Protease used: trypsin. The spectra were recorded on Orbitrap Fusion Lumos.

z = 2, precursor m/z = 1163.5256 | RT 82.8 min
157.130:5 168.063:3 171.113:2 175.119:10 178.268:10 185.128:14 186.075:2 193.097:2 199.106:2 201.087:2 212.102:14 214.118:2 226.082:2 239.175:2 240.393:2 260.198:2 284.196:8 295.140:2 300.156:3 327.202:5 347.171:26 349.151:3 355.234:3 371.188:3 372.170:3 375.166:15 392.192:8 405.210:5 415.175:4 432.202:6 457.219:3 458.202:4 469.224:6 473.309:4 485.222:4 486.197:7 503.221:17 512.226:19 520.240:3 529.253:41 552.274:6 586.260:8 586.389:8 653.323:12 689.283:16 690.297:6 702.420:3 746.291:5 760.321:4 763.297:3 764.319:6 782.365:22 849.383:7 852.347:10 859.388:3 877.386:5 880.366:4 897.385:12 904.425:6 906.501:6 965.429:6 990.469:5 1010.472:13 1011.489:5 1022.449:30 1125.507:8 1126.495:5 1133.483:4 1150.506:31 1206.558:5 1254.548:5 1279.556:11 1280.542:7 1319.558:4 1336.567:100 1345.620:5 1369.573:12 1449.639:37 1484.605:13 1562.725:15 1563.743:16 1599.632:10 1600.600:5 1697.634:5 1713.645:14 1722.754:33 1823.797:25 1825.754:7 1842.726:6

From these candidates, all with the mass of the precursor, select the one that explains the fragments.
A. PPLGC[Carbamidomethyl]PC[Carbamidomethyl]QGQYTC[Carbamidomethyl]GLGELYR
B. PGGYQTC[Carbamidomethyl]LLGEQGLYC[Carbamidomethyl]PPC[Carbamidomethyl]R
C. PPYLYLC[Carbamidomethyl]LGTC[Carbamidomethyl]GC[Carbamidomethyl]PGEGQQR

Answer: B, PGGYQTC[Carbamidomethyl]LLGEQGLYC[Carbamidomethyl]PPC[Carbamidomethyl]R. In terms of matched b and y ions, the counts are 1 for A, 19 for B and 1 for C.

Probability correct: 99%
What each peak is: 175.119 = y1; 432.202 = y3; 529.253 = y4; 689.283 = y5; 852.347 = y6; 965.429 = y7; 1022.449 = y8; 1150.506 = y9; 1279.556 = y10; 1336.567 = y11; 1449.639 = y12; 1562.725 = y13; 1722.754 = y14; 1823.797 = y15; 212.102 = b3; 375.166 = b4; 503.221 = b5; 877.386 = b8; 990.469 = b9; 415.175 = y3-NH3; 512.226 = y4-NH3; 1133.483 = y9-NH3; 1319.558 = y11-NH3; 486.197 = b5-NH3; 586.260 = b6-H2O; 746.291 = b7-H2O; 347.171 = a4; 849.383 = a8; 171.113 = int LG; 284.196 = int LLG; 300.156 = int LGE; 349.151 = int GYQ